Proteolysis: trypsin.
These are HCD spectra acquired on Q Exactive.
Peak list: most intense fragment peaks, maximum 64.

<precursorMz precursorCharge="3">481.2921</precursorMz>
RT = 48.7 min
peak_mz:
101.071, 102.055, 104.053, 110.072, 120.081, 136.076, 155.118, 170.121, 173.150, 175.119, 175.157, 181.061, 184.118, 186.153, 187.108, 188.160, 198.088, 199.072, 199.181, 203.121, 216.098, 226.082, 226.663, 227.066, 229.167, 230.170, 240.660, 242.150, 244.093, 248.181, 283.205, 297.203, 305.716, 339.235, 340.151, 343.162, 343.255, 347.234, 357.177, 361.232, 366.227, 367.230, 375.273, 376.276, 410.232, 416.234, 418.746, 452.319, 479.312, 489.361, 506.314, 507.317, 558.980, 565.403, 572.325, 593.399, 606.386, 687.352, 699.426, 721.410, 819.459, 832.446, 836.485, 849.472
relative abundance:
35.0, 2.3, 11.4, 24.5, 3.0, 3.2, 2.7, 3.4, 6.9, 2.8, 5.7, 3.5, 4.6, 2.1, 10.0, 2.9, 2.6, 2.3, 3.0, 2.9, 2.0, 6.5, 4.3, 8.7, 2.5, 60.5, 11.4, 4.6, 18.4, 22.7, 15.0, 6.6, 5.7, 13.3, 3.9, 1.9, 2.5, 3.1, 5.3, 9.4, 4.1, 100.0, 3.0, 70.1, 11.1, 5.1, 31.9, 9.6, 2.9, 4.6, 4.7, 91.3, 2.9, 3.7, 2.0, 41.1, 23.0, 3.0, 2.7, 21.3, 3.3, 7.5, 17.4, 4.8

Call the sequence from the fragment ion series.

A precursor at m/z 481.2921 with charge 3+ means a neutral mass of 1440.854 Da.

Take water plus a proton (19.018) as the start and read the y series from the C-terminus:
y1 376.276: +357.258 = K(+229.16)
y2 507.317: +131.041 = M
y3 606.386: +99.069 = V
y4 721.410: +115.024 = D
y5 849.472: +128.062 = Q
The whole peptide (MH+) lies 592.39 above the last y ion, matching a stretch of undetermined residues

b ions in order from the N-terminus, measured from a proton (1.007):
b1 367.230: +366.223 = H with the terminal +229.16
b3 593.399: +226.169 = maybe L/I + L/I
b5 836.485: +243.086 = a gap consistent with D + Q, or E + N, or G + W
Delta (MH+ - H2O - last b): 587.37 = a stretch of undetermined residues

Sequence with mass gaps: (+229.16)-H<gap 226.169>QDVMK(+229.16).

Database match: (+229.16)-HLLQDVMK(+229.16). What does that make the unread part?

- LL: calculated 226.168, observed 226.169
Calculated mass 1440.853 Da; observed 1440.854 Da.

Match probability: 0.99
Peak annotations:
101.07  immonium Q
104.05  immonium M
110.07  immonium H
184.12  b1^2
216.10  QD-CO internal
230.17  tag ion
240.66  b2^2
242.15  LQ internal
244.09  QD internal
297.20  b3^2
339.24  a1
343.16  QDV internal
357.18  LQD internal
361.23  b4^2
367.23  b1
376.28  y1
410.23  b5-NH3^2
416.23  y5-H2O^2
418.75  b5^2
452.32  a2
507.32  y2
565.40  a3
593.40  b3
606.39  y3
721.41  y4
819.46  b5-NH3
832.45  y5-NH3
836.49  b5
849.47  y5